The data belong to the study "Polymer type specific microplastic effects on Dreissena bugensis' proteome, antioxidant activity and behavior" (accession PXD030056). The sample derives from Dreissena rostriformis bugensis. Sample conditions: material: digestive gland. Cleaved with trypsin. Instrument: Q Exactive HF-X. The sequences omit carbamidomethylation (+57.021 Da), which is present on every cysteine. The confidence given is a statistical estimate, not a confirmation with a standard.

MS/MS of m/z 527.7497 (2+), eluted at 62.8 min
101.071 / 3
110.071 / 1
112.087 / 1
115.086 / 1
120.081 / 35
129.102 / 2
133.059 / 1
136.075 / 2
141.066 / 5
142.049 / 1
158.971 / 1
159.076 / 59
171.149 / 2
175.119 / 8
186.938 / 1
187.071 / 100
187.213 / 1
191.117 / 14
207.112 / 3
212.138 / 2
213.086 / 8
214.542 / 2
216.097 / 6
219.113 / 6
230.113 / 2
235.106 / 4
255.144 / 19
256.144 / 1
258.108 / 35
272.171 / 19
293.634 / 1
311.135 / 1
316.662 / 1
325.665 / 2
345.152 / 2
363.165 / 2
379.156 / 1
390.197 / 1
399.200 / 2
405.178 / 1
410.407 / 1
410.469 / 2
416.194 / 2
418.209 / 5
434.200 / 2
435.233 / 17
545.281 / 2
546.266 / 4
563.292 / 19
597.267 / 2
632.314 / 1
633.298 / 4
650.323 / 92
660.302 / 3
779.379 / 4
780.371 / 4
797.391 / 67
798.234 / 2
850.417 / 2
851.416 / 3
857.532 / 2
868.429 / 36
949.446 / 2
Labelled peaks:
175.12: y1
272.17: y2
435.23: y3
563.29: y4
650.32: y5
325.67: y5(2+)
797.39: y6
399.20: y6(2+)
868.43: y7
187.07: b2
258.11: b3
405.18: b4
255.14: y2-NH3
418.21: y3-NH3
545.28: y4-H2O
546.27: y4-NH3
632.31: y5-H2O
633.30: y5-NH3
316.66: y5-H2O(2+)
779.38: y6-H2O
780.37: y6-NH3
390.20: y6-H2O(2+)
850.42: y7-H2O
159.08: a2
230.11: a3
191.12: AF-CO internal
207.11: FS-CO internal
216.10: SQ internal
219.11: AF internal
235.11: FS internal
345.15: FSQ-H2O internal
363.17: FSQ internal
434.20: AFSQ internal
101.07: imm Q
112.09: imm R-NH3
120.08: imm F
136.08: imm Y
Peptide call: DAAFSQYPR
Confidence: 99%
Modifications: none; Chemical formula: C47H67N13O15; Precursor error: -2.9 ppm; Matched intensity: 92%; Bonds covered: 7 of 8; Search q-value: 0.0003